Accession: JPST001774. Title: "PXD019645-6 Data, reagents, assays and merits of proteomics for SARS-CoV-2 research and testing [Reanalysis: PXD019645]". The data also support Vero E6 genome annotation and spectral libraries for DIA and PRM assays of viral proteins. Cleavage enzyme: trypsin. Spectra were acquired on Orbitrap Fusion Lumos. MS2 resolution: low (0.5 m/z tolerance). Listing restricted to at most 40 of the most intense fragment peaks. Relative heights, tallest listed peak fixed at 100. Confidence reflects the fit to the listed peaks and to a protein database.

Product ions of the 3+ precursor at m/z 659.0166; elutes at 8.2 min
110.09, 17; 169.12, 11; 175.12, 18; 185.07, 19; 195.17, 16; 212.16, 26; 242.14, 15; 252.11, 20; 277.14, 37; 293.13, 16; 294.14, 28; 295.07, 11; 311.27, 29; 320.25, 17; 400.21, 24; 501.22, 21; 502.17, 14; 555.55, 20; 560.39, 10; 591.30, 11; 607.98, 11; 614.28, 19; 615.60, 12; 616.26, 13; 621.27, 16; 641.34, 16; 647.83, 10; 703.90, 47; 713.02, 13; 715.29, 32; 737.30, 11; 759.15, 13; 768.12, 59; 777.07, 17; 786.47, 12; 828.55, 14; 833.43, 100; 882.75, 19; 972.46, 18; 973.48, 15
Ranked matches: {"NPVLQQDAHGSITITPQR": 0.99}
Calculated mass: 1974.0283 Da
Mass error: -0.2 ppm
Intensity explained: 50%
Measured neutral mass: 1974.028 Da
Residues whose order the peaks leave open: L4-D7, A8-H9, G10-S11, P16-Q17
Fragment assignments:
- 833.43: y15++
- 715.29: y6
- 311.27: b3
- 294.14: b3-NH3
- 212.16: b2
- 400.21: y3
- 501.22: y4
- 555.55: y10++ or y15+++
- 614.28: y5
- 882.75: y16++
- 972.46: y9
- 175.12: y1
- 110.09: Imm-H
- 621.27: y17+++
- 293.13: b3-H2O
- 828.55: y7
- 591.30: y11++